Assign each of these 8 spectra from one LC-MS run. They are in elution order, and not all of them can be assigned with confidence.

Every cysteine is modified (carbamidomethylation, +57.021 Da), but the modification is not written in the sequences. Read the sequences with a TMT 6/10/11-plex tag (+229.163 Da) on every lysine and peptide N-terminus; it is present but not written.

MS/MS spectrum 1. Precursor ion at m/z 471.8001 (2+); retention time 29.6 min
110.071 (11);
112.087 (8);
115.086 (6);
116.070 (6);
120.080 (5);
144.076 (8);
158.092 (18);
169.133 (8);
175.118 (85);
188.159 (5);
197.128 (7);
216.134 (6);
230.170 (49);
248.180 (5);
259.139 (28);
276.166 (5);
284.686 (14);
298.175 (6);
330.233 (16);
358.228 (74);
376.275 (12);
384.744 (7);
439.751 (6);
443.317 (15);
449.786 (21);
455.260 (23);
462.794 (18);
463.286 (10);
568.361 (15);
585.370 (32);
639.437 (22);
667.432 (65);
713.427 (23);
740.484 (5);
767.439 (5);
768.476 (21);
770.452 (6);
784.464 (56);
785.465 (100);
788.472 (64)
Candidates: no confident match

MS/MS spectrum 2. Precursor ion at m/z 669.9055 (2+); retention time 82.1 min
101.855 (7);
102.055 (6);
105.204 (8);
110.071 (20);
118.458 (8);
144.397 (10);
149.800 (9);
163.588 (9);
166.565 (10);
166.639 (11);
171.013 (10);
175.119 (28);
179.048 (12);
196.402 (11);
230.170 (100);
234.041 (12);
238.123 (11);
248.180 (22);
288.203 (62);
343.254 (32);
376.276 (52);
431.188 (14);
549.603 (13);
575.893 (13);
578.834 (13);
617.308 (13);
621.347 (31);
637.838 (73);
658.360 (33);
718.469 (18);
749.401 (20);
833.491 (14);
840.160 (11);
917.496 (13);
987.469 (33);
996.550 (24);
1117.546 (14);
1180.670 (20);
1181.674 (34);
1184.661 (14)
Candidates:
1. LYDQLTK [likely]
Matched peaks: 230.170: tag ion; 343.254: b1+; 376.276: y1+; 621.347: b3+; 718.469: y4+; 749.401: b4+; 833.491: y5+; 996.550: y6+

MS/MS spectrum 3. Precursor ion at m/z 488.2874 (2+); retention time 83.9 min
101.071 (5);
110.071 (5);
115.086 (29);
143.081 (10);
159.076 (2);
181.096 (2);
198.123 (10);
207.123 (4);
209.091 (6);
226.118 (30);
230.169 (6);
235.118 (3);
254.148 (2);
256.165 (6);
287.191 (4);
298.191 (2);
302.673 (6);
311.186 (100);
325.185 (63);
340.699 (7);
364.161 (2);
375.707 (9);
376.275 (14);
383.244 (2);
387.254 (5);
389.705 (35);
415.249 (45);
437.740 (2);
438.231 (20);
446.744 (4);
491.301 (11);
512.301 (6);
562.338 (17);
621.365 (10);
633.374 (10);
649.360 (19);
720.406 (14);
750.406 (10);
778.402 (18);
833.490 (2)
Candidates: no reliable match

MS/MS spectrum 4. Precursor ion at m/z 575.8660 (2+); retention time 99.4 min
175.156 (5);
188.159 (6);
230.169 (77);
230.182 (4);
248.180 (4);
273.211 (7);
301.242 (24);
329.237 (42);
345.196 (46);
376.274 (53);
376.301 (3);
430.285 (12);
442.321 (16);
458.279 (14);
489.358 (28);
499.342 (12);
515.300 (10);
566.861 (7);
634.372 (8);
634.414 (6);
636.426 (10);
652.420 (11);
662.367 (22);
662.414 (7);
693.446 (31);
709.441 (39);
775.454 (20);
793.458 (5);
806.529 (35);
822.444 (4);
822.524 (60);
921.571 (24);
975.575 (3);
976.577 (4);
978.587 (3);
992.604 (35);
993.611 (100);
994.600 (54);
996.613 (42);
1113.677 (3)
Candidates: unassigned

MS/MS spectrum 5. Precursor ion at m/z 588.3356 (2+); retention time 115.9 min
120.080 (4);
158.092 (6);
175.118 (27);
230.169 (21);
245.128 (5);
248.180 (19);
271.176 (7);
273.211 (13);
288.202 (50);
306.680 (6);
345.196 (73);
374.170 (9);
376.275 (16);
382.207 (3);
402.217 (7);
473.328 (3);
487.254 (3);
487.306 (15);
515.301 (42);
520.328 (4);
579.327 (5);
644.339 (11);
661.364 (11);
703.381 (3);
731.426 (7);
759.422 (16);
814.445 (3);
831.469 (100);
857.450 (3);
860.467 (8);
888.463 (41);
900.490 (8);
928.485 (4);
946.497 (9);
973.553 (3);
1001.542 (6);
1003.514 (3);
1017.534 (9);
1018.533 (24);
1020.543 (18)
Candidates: unassigned

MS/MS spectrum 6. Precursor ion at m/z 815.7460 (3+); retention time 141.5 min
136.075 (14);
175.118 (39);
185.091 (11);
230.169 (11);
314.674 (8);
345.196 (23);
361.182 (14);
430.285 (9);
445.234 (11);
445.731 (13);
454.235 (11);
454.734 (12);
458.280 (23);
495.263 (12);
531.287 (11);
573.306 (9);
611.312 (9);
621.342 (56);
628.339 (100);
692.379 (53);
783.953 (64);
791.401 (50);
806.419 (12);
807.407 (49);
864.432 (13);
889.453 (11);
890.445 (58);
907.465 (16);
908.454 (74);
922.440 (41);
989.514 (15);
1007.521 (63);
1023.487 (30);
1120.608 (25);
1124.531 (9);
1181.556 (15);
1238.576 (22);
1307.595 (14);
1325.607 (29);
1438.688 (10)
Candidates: none found
A peptide near this m/z would explain some peaks: DLYANTVLSGGTTMYPGIADR/3 at m/z 815.42, with 175.118: y1+; 361.182: y3+; 458.280: b2+; 531.287: y5+; 621.342: b3+; 628.339: y6+; 692.379: b4+; 791.401: y7+; 806.419: b5+; 922.440: y8+; 1023.487: y9+; 1181.556: y11+; 1238.576: y12+; 1325.607: y13+

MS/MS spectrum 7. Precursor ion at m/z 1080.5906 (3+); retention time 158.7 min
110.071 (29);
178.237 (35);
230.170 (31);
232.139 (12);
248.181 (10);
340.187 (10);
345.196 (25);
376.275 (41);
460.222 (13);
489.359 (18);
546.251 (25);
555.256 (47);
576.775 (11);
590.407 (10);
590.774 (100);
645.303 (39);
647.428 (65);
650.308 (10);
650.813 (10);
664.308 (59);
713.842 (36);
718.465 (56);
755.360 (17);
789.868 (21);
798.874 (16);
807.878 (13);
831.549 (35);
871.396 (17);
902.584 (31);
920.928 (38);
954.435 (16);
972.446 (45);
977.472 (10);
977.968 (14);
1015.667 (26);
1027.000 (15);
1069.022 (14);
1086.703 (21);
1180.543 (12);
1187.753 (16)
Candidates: unassigned

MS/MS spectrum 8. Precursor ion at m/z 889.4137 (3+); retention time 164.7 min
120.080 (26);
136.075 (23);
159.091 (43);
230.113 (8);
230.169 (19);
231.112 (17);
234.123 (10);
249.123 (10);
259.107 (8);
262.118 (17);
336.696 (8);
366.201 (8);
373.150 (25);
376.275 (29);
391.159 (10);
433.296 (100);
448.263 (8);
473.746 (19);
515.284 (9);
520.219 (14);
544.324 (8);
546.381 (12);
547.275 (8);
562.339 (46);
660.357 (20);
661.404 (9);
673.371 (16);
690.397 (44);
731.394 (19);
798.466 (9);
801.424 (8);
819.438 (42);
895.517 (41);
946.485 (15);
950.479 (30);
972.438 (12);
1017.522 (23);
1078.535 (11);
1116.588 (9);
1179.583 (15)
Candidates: unassigned

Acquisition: Sample from Felis catus. Sample details: material: kidney cortex. The enzyme used for digestion was trypsin. Mass spectrometer used: Orbitrap Fusion Lumos.